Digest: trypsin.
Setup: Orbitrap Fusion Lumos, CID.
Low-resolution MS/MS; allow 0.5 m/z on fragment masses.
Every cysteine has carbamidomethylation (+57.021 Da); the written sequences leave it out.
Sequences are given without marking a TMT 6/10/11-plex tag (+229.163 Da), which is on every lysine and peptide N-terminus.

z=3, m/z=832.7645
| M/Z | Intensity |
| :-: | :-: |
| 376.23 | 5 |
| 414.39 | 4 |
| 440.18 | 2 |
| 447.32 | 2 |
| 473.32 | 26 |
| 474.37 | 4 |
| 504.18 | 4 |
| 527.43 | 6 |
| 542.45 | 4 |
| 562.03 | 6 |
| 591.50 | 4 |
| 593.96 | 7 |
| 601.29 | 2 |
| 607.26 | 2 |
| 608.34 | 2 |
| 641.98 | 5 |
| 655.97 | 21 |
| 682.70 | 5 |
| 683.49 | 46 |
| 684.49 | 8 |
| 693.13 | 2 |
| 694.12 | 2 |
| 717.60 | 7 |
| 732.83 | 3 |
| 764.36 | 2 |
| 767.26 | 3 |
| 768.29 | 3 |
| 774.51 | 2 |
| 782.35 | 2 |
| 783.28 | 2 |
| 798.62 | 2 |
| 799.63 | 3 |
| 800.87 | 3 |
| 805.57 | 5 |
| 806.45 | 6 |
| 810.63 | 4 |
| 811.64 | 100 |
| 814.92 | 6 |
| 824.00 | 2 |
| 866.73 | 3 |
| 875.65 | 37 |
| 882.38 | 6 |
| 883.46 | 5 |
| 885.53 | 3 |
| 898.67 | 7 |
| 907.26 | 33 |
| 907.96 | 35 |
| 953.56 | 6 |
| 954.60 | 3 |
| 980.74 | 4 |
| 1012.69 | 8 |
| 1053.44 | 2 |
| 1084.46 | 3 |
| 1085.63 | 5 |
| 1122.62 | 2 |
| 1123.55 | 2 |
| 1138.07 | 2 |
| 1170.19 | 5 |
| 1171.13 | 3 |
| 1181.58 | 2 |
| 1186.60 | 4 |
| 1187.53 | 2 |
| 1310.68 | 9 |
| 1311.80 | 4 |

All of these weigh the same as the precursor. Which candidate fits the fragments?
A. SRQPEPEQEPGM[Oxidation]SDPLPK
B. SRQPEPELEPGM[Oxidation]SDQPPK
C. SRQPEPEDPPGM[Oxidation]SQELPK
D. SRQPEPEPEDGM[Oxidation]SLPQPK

It's A: SRQPEPEQEPGM[Oxidation]SDPLPK.

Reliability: fairly confident
Fragment matches: 376.23: y1, 414.39: b5++, 473.32: y2 or b2, 527.43: b7++, 593.96: y9++, 601.29: b3, 655.97: b9++, 683.49: y4, 684.49: y4 isotope, 732.83: b11++, 806.45: b12++, 885.53: y6, 907.26: b14++, 1012.69: y16++ or b16++, 1181.58: b8, 1186.60: y9, 1187.53: y9 isotope, 1310.68: b9, 1311.80: b9 isotope